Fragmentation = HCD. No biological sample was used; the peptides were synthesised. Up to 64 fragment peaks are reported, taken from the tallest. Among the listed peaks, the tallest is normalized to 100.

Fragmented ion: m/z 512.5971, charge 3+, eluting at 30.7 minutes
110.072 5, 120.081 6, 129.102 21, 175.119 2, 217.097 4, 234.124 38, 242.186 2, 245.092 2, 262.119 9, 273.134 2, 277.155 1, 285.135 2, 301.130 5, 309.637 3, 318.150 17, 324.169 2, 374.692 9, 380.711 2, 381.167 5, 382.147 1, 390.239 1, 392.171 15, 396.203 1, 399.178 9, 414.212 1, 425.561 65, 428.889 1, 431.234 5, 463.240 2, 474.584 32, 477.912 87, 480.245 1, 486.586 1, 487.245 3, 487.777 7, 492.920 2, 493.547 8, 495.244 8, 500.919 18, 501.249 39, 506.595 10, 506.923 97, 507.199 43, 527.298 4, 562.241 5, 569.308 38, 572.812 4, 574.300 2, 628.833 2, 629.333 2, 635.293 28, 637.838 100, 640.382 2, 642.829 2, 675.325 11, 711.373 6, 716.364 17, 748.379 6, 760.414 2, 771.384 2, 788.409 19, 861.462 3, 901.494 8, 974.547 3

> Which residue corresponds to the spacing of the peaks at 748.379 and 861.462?
Gap of 113.083 observed, consistent with residue mass 113.084 for leucine or isoleucine (L/I).

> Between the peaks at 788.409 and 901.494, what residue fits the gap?
The distance between the peaks is 113.085, which fits the residue mass of leucine or isoleucine (L/I), 113.084.

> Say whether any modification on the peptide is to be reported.
Yep: carbamidomethylation on C11.

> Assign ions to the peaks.
110.072 [immonium H] | 120.081 [immonium F] | 175.119 [y1] | 234.124 [a2] | 242.186 [internal-IK] | 245.092 [b2-NH3] | 262.119 [b2] | 273.134 [internal-HY-CO] | 277.155 [internal-YL] | 285.135 [internal-FH] | 301.130 [internal-HY] | 309.637 [y5-NH3 2+] | 318.150 [y5 2+] | 374.692 [y6 2+] | 381.167 [b3-H2O] | 382.147 [b3-NH3] | 390.239 [internal-YLL] | 392.171 [y3] | 399.178 [b3] | 414.212 [internal-HYL] | 425.561 [y10 3+] | 431.234 [y7 2+] | 474.584 [y11 3+] | 487.777 [y8 2+] | 506.595 [precursor-H2O 3+] | 506.923 [precursor-NH3 3+] | 507.199 [y4] | 527.298 [internal-HYLL] | 562.241 [b4] | 569.308 [y9 2+] | 572.812 [b9 2+] | 628.833 [y10-H2O 2+] | 629.333 [y10-H2O 2+ isotope] | 635.293 [y5] | 637.838 [y10 2+] | 675.325 [b5] | 711.373 [y11 2+] | 748.379 [y6] | 760.414 [a6] | 771.384 [b6-NH3] | 788.409 [b6] | 861.462 [y7] | 901.494 [b7] | 974.547 [y8]

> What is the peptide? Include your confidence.
#1 NFHYLLIKDGC(cam)R (0.99)